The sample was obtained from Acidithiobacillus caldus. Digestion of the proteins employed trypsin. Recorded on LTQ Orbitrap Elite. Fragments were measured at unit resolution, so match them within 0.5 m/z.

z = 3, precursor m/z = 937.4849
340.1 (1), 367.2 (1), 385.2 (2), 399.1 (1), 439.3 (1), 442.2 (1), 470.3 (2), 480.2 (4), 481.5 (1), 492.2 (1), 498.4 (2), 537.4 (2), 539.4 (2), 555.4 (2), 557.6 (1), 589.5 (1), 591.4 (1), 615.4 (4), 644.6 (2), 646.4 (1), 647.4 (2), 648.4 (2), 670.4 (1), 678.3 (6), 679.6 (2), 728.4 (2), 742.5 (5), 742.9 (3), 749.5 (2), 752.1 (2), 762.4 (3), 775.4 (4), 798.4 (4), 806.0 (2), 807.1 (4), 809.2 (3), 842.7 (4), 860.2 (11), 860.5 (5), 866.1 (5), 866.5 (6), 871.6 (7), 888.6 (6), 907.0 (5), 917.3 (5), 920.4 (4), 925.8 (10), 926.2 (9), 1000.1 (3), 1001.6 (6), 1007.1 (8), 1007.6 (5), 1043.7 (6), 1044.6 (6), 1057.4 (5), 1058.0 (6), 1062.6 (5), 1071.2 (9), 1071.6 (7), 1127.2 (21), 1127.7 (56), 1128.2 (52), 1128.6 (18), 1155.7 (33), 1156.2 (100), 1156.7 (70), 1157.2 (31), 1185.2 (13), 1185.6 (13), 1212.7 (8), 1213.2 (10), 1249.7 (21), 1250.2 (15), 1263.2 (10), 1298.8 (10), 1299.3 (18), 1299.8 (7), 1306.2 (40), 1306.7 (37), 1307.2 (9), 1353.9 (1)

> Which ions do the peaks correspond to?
[(775.4, "y6"), (798.4, "b7"), (807.1, "y13++"), (888.6, "y7"), (907.0, "y15++"), (1001.6, "y8"), (1007.1, "y17++"), (1071.2, "y18++"), (1127.7, "y19++"), (1185.2, "y20++"), (1249.7, "y21++"), (1306.2, "y22++")]

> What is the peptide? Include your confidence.
AQLEDLQEAAEERINVLLEEIQEK - 0.99

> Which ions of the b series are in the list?
b7.